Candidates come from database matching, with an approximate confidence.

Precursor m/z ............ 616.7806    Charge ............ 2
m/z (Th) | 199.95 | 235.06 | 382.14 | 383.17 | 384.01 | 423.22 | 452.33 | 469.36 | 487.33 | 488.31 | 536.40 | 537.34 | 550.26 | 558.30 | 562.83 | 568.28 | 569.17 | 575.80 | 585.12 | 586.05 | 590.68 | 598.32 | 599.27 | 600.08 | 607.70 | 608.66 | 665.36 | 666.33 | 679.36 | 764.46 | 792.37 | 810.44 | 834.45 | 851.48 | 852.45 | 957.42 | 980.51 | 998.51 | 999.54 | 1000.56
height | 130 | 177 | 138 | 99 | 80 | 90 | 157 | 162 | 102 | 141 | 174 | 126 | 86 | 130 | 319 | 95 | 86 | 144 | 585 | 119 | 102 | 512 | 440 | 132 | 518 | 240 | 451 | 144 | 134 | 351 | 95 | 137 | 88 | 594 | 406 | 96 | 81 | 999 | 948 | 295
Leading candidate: SM[Oxidation]FSVELM[Oxidation]EK
P(correct): 99%
PTMs: oxidation on M2 and oxidation on M8; Bonds covered: 7 of 9; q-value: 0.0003; Taxon: Bacillus subtilis; Order not shown by the fragments: S1-M2, E9-K10
Assignments: 998.51 is y8; 851.48 is y7; 607.70 is precursor-H2O++; 665.36 is y5; 852.45 is y7 isotope; 764.46 is y6; 235.06 is b2; 536.40 is y4; 469.36 is b4; 666.33 is y5 isotope; 382.14 is b3; 810.44 is b7; 679.36 is b6-H2O; 957.42 is b8; 792.37 is b7-H2O; 568.28 is b5; 423.22 is y3; 834.45 is y7-NH3; 550.26 is b5-H2O; 980.51 is y8-H2O

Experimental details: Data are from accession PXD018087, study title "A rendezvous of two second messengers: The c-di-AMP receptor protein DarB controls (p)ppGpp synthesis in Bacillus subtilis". Organism: Bacillus subtilis subsp. subtilis str. 168. Recorded for this sample: strain: 168; material: affinity pull-down eluate; extract: SDS-PAGE gel band, in-gel trypsin digest. Digestion protease: trypsin. Fragmentation = CID. MS2 resolution: low (0.5 m/z tolerance).